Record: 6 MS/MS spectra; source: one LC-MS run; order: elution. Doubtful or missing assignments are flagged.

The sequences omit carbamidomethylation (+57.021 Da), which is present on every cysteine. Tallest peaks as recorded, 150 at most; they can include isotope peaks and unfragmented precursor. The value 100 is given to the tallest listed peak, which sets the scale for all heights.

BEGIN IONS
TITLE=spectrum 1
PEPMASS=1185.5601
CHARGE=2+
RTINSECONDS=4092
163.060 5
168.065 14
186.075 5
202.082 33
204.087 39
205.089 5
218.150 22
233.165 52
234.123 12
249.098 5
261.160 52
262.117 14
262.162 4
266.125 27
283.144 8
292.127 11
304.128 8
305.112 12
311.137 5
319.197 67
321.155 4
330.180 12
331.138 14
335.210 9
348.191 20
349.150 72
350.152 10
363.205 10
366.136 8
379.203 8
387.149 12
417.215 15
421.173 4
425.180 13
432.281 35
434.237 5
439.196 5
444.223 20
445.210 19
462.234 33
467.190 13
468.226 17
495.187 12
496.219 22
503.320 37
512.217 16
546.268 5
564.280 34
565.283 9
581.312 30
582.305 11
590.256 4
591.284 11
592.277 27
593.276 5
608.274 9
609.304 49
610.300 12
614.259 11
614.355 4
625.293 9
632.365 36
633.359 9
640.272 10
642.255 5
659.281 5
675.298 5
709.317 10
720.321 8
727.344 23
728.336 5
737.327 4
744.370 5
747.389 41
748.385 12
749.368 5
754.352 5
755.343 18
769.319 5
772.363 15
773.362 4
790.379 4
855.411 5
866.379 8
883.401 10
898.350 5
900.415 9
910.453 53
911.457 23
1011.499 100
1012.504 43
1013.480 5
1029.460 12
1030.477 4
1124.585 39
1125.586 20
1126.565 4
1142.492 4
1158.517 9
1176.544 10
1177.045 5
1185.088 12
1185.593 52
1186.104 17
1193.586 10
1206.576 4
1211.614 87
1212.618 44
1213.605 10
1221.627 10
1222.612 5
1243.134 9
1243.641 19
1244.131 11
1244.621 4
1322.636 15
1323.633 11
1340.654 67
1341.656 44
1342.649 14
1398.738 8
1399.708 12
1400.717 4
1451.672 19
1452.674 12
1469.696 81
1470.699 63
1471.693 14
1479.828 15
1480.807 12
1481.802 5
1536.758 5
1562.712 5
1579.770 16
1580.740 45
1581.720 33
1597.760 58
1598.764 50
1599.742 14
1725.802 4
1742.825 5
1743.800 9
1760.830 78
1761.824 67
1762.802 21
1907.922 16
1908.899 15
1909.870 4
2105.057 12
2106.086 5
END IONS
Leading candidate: LFSNFYQEESLTYDEALTAK via the M+1 peak (0.99)
Formula: C108H157N23O37
Monoisotopic mass: 2368.1111 Da
Bonds covered: 17 of 19
Precursor neutral mass: 2369.106 Da (M+1 peak)
Fragment annotation:
202.08 → SN internal
218.15 → y2+
233.17 → a2+
234.12 → NF-CO internal
261.16 → b2+
262.12 → NF internal
262.16 → b2+ isotope
283.14 → FY-CO internal
292.13 → YQ internal
311.14 → FY internal
319.20 → y3+
330.18 → b3-H2O+
331.14 → FSN-H2O internal
348.19 → b3+
349.15 → FSN internal
350.15 → FSN internal isotope
387.15 → QEE internal
421.17 → YQE internal
425.18 → NFY internal
432.28 → y4+
434.24 → a4+
439.20 → FYQ internal
444.22 → b4-H2O+
445.21 → b4-NH3+
462.23 → b4+
496.22 → FSNF internal
503.32 → y5+
512.22 → SNFY internal
581.31 → a5+
591.28 → b5-H2O+
592.28 → b5-NH3+
593.28 → b5-NH3+ isotope
609.30 → b5+
614.36 → y6-H2O+
632.37 → y6+
744.37 → a6+
747.39 → y7+
754.35 → b6-H2O+
755.34 → b6-NH3+
772.36 → b6+
773.36 → b6+ isotope
790.38 → y14-H2O++
883.40 → b7-NH3+
900.42 → b7+
910.45 → y8+
911.46 → y8+ isotope
1011.50 → y9+
1012.50 → y9+ isotope
1029.46 → b8+
1124.59 → y10+
1125.59 → y10+ isotope
1158.52 → b9+
1176.54 → precursor-NH3++
1177.05 → precursor-NH3++ isotope
1211.61 → y11+
1212.62 → y11+ isotope
1322.64 → y12-H2O+
1323.63 → y12-H2O+ isotope
1340.65 → y12+
1341.66 → y12+ isotope
1342.65 → y12+ 2nd isotope
1451.67 → y13-H2O+
1452.67 → y13-H2O+ isotope
1469.70 → y13+
1470.70 → y13+ isotope
1471.69 → y13+ 2nd isotope
1580.74 → y14-NH3+
1597.76 → y14+
1598.76 → y14+ isotope
1742.83 → y15-H2O+
1743.80 → y15-NH3+
1760.83 → y15+
1761.82 → y15+ isotope

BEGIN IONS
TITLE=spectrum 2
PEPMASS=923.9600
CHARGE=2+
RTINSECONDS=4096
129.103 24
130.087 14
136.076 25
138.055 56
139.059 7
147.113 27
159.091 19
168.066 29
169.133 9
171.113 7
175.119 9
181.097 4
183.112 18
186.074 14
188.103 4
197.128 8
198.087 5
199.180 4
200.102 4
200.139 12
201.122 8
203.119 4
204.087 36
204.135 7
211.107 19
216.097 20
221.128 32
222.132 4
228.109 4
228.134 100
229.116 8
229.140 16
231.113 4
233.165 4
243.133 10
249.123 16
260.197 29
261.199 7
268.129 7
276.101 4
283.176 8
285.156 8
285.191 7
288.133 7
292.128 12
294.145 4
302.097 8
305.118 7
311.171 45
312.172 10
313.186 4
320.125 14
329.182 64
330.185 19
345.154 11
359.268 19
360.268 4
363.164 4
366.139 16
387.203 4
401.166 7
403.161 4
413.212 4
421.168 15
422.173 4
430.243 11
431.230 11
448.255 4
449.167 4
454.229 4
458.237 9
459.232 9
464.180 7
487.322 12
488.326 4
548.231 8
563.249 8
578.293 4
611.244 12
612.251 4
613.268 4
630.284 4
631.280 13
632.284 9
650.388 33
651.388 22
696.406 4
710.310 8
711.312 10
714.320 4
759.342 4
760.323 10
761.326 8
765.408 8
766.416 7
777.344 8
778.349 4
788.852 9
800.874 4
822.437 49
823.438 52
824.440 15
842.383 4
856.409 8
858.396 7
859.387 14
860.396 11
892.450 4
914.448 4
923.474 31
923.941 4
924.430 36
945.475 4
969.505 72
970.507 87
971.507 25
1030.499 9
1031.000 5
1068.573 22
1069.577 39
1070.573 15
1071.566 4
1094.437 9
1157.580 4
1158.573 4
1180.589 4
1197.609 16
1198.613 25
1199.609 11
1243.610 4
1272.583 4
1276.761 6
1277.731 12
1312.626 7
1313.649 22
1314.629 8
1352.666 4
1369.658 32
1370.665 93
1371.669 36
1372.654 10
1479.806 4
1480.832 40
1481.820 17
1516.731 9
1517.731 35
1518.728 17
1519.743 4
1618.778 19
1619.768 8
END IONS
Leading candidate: LNTFGDEVFGDYQVLK via the M+2 peak (0.99)
Formula: C85H125N19O27
Monoisotopic mass: 1843.8992 Da
Bonds covered: 14 of 15
Precursor neutral mass: 1845.905 Da (M+2 peak)
Fragment annotation:
129.10 → y1-H2O+
130.09 → y1-NH3+
136.08 → imm(Y)
147.11 → y1+
200.14 → a2+
211.11 → b2-NH3+
228.13 → b2+
229.14 → b2+ isotope
260.20 → y2+
261.20 → y2+ isotope
302.10 → GDE internal
311.17 → b3-H2O+
312.17 → b3-H2O+ isotope
320.13 → FGD internal
329.18 → b3+
330.19 → b3+ isotope
345.15 → NTF-H2O internal
359.27 → y3+
360.27 → y3+ isotope
363.16 → NTF internal
401.17 → GDEV internal
449.17 → FGDE internal
458.24 → b4-H2O+
464.18 → GDYQ internal
487.32 → y4+
488.33 → y4+ isotope
630.28 → b6-H2O+
631.28 → b6-NH3+
632.28 → b6-NH3+ isotope
650.39 → y5+
651.39 → y5+ isotope
759.34 → b7-H2O+
760.32 → b7-NH3+
761.33 → b7-NH3+ isotope
765.41 → y6+
766.42 → y6+ isotope
777.34 → b7+
778.35 → b7+ isotope
800.87 → y14-NH3++
822.44 → y7+
823.44 → y7+ isotope
824.44 → y7+ 2nd isotope
858.40 → b8-H2O+
859.39 → b8-NH3+
860.40 → b8-NH3+ isotope
914.45 → precursor-NH3++
969.51 → y8+
970.51 → y8+ isotope
971.51 → y8+ 2nd isotope
1068.57 → y9+
1069.58 → y9+ isotope
1070.57 → y9+ 2nd isotope
1180.59 → y10-NH3+
1197.61 → y10+
1198.61 → y10+ isotope
1199.61 → y10+ 2nd isotope
1312.63 → y11+
1369.66 → y12+
1370.67 → y12+ isotope
1371.67 → y12+ 2nd isotope
1516.73 → y13+
1517.73 → y13+ isotope
1518.73 → y13+ 2nd isotope
1519.74 → y13+ 3rd isotope

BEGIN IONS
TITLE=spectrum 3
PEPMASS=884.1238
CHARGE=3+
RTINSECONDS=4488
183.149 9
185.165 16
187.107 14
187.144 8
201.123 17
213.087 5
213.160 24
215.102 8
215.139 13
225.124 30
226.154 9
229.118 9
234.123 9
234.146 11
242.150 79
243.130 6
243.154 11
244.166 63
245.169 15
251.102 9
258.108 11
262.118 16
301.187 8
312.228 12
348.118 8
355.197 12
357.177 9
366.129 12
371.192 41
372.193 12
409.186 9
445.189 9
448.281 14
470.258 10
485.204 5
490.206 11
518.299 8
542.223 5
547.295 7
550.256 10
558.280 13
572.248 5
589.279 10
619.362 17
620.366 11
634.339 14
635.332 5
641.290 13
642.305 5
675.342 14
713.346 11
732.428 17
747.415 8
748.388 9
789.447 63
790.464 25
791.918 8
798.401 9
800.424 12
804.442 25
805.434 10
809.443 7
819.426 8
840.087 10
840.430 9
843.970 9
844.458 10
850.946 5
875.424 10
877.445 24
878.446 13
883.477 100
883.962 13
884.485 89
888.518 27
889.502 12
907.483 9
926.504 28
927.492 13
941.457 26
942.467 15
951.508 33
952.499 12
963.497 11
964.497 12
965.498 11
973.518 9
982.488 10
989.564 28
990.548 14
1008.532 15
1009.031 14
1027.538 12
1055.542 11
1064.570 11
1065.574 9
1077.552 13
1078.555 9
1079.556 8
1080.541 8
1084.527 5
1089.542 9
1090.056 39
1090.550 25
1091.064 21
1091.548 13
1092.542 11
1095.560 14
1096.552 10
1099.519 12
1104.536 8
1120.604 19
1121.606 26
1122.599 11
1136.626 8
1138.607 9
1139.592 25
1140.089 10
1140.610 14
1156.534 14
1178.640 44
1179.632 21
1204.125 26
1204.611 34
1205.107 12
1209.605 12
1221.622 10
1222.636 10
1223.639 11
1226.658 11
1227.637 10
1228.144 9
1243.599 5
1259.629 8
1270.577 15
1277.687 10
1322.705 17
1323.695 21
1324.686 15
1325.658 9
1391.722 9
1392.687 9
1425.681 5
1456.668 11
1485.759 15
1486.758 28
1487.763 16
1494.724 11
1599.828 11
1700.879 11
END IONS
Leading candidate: DVTELISHSINDTSFTVGGNITISK via the M+2 peak (0.99)
Formula: C114H186N30O42
Monoisotopic mass: 2647.3341 Da
Bonds covered: 15 of 24
Precursor neutral mass: 2649.350 Da (M+2 peak)
Fragment annotation:
187.11 → a2+
215.10 → b2+
234.15 → y2+
445.19 → b4+
448.28 → y4+
558.28 → b5+
713.35 → b13++
732.43 → y7+
789.45 → y8+
877.45 → y17++
888.52 → y9+
982.49 → b9+
989.56 → y10+
1077.55 → b10-H2O+
1078.56 → b10-H2O+ isotope
1079.56 → b10-H2O+ 2nd isotope
1095.56 → b10+
1136.63 → y11+
1209.61 → b11+
1223.64 → y12+
1425.68 → b13+
1494.72 → b14-H2O+

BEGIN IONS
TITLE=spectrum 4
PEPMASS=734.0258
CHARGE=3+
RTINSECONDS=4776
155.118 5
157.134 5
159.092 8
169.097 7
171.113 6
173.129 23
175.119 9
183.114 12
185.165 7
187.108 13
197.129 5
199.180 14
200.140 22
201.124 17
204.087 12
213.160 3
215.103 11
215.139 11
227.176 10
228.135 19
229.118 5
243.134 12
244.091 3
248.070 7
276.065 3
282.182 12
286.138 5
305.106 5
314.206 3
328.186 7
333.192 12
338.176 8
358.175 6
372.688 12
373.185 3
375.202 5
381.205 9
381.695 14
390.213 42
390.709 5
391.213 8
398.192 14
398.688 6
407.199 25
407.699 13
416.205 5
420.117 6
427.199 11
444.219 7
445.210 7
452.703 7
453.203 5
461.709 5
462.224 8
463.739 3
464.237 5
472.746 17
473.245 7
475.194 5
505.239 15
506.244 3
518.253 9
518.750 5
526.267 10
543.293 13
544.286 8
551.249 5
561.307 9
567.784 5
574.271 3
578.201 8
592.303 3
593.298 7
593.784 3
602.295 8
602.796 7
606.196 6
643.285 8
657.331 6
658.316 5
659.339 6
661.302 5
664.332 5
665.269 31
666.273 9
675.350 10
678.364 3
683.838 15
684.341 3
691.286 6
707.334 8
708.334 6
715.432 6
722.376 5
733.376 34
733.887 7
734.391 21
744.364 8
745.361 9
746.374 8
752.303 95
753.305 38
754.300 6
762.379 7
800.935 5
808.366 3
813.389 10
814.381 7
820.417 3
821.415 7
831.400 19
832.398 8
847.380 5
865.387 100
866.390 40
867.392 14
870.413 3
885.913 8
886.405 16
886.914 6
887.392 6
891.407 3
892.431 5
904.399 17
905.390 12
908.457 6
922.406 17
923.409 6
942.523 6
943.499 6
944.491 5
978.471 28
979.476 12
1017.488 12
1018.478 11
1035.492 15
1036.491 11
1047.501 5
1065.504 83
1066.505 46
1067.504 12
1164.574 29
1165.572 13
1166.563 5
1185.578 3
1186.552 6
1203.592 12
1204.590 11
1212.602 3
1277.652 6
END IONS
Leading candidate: QVFSVNSCLVSILSCDGWK via the M+1 peak (0.99)
Formula: C96H151N25O30S2
Monoisotopic mass: 2198.0500 Da
Bonds covered: 15 of 18
Precursor neutral mass: 2199.056 Da (M+1 peak)
Fragment annotation:
159.09 → imm(W)
169.10 → SV-H2O internal
173.13 → SI-CO internal
183.11 → SI-H2O internal
185.17 → LV-CO internal
187.11 → SV internal
199.18 → IL-CO internal
200.14 → a2+
201.12 → SI internal
213.16 → LV internal
227.18 → IL internal
228.14 → b2+
248.07 → SC internal
276.07 → CD internal
314.21 → SIL internal
333.19 → y2+
358.18 → b3-NH3+
373.19 → y3-NH3+
375.20 → b3+
390.21 → y3+
391.21 → y3+ isotope
420.12 → SCDG internal
444.22 → b4-H2O+
445.21 → b4-NH3+
475.19 → NSCL internal
505.24 → y4+
506.24 → y4+ isotope
543.29 → b5-H2O+
561.31 → b5+
574.27 → y10-NH3++
657.33 → b6-H2O+
658.32 → b6-NH3+
665.27 → y5+
666.27 → y5+ isotope
675.35 → b6+
744.36 → b7-H2O+
745.36 → b7-NH3+
752.30 → y6+
753.31 → y6+ isotope
762.38 → b7+
847.38 → y7-H2O+
865.39 → y7+
866.39 → y7+ isotope
867.39 → y7+ 2nd isotope
904.40 → b8-H2O+
905.39 → b8-NH3+
922.41 → b8+
923.41 → b8+ isotope
978.47 → y8+
979.48 → y8+ isotope
1017.49 → b9-H2O+
1018.48 → b9-NH3+
1035.49 → b9+
1036.49 → b9+ isotope
1047.50 → y9-H2O+
1065.50 → y9+
1066.51 → y9+ isotope
1067.50 → y9+ 2nd isotope
1164.57 → y10+
1165.57 → y10+ isotope
1203.59 → b11-H2O+
1204.59 → b11-H2O+ isotope
1277.65 → y11+

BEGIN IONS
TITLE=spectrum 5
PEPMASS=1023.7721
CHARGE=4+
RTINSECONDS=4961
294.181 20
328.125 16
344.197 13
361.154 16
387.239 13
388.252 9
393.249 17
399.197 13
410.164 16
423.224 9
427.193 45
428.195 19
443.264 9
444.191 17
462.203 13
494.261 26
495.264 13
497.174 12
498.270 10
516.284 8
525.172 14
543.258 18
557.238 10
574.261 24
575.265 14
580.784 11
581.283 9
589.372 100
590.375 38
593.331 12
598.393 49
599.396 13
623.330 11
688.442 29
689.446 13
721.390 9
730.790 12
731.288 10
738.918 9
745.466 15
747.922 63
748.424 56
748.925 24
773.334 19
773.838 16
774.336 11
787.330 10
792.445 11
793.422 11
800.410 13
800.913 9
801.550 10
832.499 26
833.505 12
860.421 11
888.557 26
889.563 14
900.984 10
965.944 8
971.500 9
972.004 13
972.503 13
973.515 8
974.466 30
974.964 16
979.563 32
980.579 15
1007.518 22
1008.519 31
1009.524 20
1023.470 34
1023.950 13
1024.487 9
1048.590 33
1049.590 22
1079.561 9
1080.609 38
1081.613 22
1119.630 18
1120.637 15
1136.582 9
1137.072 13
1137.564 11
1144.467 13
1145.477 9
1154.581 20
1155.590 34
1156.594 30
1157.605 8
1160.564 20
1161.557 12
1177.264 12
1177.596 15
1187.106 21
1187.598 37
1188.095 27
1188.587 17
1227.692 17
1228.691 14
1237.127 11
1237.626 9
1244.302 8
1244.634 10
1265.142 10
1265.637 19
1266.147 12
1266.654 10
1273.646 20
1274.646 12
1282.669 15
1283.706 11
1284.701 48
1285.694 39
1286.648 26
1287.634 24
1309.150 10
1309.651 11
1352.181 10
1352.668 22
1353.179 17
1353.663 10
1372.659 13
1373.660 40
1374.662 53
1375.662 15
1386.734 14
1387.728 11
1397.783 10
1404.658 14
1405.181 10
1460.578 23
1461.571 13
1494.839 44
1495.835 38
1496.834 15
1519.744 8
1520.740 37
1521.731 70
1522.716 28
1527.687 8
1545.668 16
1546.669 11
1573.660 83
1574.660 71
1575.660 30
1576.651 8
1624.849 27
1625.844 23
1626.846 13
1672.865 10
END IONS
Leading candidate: SCLTVAEVGKDILSSGVTDDEIKGFGQYACSLVPVFVK via the M+3 peak (0.70) / SCLTVAEVGKDILSSGVTDDEIKGFGQ(deam)YACSLVPVFVK via the M+2 peak (0.15)
The extra dalton could be deamidation or an isotope peak.
Precursor neutral mass: 4091.059 Da (M+3 peak)
Fragment annotation (top candidate):
344.20 → PVF internal
361.15 → b3+
393.25 → y3+
443.26 → VPVF internal
444.19 → b4-H2O+
462.20 → b4+
516.28 → y9-NH3++
543.26 → b5-H2O+
580.78 → b11++
581.28 → b11++ isotope
589.37 → y5+
590.38 → y5+ isotope
688.44 → y6+
689.45 → y6+ isotope
800.41 → b16-H2O++
800.91 → b16-H2O++ isotope
860.42 → b8+
888.56 → y8+
889.56 → y8+ isotope
1048.59 → y9+
1049.59 → y9+ isotope
1119.63 → y10+
1120.64 → y10+ isotope
1136.58 → y20++
1160.56 → b11+
1161.56 → b11+ isotope
1187.11 → y21++
1187.60 → y21++ isotope
1188.10 → y21++ 2nd isotope
1188.59 → y21++ 3rd isotope
1265.14 → y23++
1265.64 → y23++ isotope
1266.15 → y23++ 2nd isotope
1266.65 → y23++ 3rd isotope
1273.65 → b12+
1274.65 → b12+ isotope
1352.18 → y25++
1386.73 → b13+
1387.73 → b13+ isotope

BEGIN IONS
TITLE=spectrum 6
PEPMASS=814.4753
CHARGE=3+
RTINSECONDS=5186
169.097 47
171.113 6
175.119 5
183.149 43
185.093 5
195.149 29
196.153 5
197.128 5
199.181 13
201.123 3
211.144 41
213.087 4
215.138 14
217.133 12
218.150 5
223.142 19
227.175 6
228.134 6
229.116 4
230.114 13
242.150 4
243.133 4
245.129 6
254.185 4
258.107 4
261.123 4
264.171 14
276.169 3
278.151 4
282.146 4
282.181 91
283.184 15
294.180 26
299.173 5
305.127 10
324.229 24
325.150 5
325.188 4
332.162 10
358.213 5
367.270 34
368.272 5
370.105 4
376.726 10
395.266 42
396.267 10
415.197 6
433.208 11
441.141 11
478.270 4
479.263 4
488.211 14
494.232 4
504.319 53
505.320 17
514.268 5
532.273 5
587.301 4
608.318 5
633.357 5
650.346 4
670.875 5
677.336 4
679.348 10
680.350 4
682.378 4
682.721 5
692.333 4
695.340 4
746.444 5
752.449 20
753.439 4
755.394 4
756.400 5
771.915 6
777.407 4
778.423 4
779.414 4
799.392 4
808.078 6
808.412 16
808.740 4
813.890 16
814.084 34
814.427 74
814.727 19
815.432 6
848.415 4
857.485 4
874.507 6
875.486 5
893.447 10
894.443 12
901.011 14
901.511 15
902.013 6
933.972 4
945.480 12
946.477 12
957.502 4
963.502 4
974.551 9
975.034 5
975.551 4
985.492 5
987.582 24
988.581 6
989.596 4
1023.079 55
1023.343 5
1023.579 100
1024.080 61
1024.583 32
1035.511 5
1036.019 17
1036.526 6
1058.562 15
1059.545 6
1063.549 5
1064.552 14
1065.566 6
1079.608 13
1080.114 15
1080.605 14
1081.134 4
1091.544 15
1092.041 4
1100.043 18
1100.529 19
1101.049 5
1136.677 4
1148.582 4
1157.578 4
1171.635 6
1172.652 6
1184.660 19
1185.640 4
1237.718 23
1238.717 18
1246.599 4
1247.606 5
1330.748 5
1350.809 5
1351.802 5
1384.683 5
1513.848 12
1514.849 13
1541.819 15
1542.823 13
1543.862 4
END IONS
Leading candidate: APILPFSTVYLHIIQLEPLFK via the M+2 peak (0.99)
Formula: C121H187N25O28
Monoisotopic mass: 2438.3977 Da
Bonds covered: 15 of 20
Precursor neutral mass: 2440.404 Da (M+2 peak)
Fragment annotation:
169.10 → b2+
254.19 → a3+
264.17 → b3-H2O+
276.17 → y2-H2O+
282.18 → b3+
283.18 → b3+ isotope
294.18 → y2+
324.23 → PIL internal
332.16 → PFS internal
358.21 → LPF internal
367.27 → a4+
368.27 → a4+ isotope
395.27 → b4+
396.27 → b4+ isotope
433.21 → PFST internal
504.32 → y4+
505.32 → y4+ isotope
532.27 → PFSTV internal
633.36 → y5+
695.34 → PFSTVY internal
746.44 → y6+
857.49 → y14++
874.51 → y7+
901.01 → y15++
901.51 → y15++ isotope
902.01 → y15++ 2nd isotope
974.55 → y16++
987.58 → y8+
988.58 → y8+ isotope
1023.08 → y17++
1023.58 → y17++ isotope
1024.08 → y17++ 2nd isotope
1024.58 → y17++ 3rd isotope
1079.61 → y18++
1080.11 → y18++ isotope
1184.66 → b11-H2O+
1237.72 → y10+
1238.72 → y10+ isotope
1350.81 → y11+
1351.80 → y11+ isotope
1513.85 → y12+
1514.85 → y12+ isotope

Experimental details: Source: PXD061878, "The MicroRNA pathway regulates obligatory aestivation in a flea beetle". Sampled organism(s): Psylliodes chrysocephalus. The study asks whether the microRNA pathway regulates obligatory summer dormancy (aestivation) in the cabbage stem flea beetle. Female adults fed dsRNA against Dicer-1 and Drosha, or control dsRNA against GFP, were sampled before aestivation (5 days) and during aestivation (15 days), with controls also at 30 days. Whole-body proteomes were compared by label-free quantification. Conditions of this sample: material: whole body, adult females (pool of 4). Peptides were produced with trypsin as the protease. Instrument used: Q Exactive. Fragmentation used: HCD.